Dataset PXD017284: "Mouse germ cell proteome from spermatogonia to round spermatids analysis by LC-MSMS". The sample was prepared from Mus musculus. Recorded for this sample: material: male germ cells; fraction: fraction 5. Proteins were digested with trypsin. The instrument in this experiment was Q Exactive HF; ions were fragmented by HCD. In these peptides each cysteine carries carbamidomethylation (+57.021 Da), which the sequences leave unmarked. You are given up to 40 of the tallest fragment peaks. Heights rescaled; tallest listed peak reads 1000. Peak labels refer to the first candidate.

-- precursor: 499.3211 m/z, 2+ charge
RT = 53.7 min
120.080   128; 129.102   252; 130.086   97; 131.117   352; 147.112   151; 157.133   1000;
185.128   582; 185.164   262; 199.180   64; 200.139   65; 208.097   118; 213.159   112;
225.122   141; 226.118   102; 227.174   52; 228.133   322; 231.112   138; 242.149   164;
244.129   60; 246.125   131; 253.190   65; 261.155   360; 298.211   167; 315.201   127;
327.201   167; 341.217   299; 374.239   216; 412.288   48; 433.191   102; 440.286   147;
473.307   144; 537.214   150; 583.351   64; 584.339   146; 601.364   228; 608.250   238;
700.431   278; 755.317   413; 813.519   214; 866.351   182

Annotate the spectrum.
147.112: y_1 +K, 261.155: y_2 +N, 374.239: y_3 +I, 473.307: y_4 +V, 601.364: y_5 +Q, 700.431: y_6 +V, 813.519: y_7 +L, 185.128: b_2 +AL, 298.211: b_3 +L, 129.102: y_1-H2O, 130.086: y_1-NH3, 244.129: y_2-NH3, 584.339: y_5-NH3, 157.133: a_2, 185.164: LV-CO internal, 199.180: LL-CO internal, 200.139: VQ-CO internal, 213.159: LV internal, 227.174: LL internal, 228.133: VQ internal, 327.201: VQV internal, 341.217: LVQ internal, 440.286: LVQV internal

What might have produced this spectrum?
ALLVQVINK (confidence 0.99)

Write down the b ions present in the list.
b2 and b3.

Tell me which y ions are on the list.
y1, y2, y3, y4, y5, y6 and y7.

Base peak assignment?
What appears at m/z 157.133 is a_2, namely the first 2 residues (AL), charge 1+, minus CO.